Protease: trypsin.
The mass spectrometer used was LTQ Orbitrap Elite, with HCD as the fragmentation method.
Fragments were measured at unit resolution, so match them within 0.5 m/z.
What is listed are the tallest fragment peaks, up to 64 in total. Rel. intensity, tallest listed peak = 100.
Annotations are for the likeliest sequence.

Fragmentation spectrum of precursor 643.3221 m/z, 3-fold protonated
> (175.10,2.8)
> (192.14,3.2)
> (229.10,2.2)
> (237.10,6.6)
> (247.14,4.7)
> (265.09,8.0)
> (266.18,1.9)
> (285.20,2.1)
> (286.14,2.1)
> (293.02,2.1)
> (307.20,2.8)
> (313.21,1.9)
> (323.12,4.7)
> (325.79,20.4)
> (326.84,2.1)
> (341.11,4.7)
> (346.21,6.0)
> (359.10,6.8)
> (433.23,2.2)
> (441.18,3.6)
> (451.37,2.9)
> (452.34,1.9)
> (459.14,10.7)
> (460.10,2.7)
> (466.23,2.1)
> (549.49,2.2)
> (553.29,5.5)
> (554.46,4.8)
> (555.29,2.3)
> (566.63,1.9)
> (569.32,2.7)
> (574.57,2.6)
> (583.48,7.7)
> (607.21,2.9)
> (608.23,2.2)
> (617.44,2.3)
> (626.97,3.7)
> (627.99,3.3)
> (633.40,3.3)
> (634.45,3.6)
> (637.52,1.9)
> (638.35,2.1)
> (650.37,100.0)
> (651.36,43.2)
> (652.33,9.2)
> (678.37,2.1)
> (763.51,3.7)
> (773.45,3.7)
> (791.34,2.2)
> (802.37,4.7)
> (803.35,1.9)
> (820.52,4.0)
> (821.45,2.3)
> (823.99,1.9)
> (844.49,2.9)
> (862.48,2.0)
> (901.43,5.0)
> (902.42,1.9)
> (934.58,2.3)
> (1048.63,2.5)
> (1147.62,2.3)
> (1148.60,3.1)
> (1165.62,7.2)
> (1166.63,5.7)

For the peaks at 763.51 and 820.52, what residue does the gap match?
The gap is 57.01, which matches glycine (G), residue mass 57.02.

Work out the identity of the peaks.
175.10 [y1], 466.23 [y3], 553.29 [y4], 650.37 [y5], 325.79 [y5(2+)], 763.51 [y6], 820.52 [y7], 934.58 [y8], 1048.63 [y9], 265.09 [b2], 451.37 [b4], 1165.62 [b12], 583.48 [b12(2+)], 247.14 [b2-H2O], 346.21 [b3-H2O], 433.23 [b4-H2O], 678.37 [b7-H2O], 862.48 [b9-H2O], 1147.62 [b12-H2O], 1148.60 [b12-NH3], 237.10 [a2], 651.36 [y5 iso1], 821.45 [y7 iso1], 1166.63 [b12 iso1]

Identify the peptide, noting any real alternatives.
1) YTVSGSTLANNGIPSQYR [very high]